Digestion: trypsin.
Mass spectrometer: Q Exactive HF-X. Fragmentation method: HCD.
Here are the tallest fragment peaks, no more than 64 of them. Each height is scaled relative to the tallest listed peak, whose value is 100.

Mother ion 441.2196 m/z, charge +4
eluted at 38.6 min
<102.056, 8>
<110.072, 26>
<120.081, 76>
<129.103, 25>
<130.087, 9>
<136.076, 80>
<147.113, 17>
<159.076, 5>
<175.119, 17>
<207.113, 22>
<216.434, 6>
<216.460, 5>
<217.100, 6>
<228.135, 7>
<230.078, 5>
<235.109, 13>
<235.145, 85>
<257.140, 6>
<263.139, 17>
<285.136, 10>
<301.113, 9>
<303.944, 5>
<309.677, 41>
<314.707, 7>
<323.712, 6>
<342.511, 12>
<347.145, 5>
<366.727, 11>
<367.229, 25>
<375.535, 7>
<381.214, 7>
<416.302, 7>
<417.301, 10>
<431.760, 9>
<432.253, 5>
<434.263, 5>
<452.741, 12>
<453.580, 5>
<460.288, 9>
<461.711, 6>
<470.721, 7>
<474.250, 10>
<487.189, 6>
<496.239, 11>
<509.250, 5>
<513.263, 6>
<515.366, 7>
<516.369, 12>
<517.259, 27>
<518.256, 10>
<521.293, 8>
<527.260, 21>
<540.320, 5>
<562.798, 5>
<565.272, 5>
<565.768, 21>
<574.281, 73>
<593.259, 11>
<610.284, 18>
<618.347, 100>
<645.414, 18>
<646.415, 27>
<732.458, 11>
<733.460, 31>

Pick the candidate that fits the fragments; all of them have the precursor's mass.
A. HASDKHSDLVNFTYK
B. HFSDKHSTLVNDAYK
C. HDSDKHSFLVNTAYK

It's B: HFSDKHSTLVNDAYK. Matched b and y ions per candidate: 2 for A, 9 for B and 2 for C.

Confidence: 99%
Fragment annotation: 110.072 = imm(H), 120.081 = imm(F), 129.103 = y1-18, 130.087 = y1-17, 136.076 = imm(Y), 147.113 = y1, 257.140 = a2, 285.136 = b2, 301.113 = int NDA, 381.214 = y3, 461.711 = b8-18^2, 470.721 = b8^2, 487.189 = b4, 496.239 = y4, 518.256 = b9-18^2, 527.260 = b9^2, 565.768 = y10-17^2, 574.281 = y10^2, 593.259 = y5-17, 610.284 = y5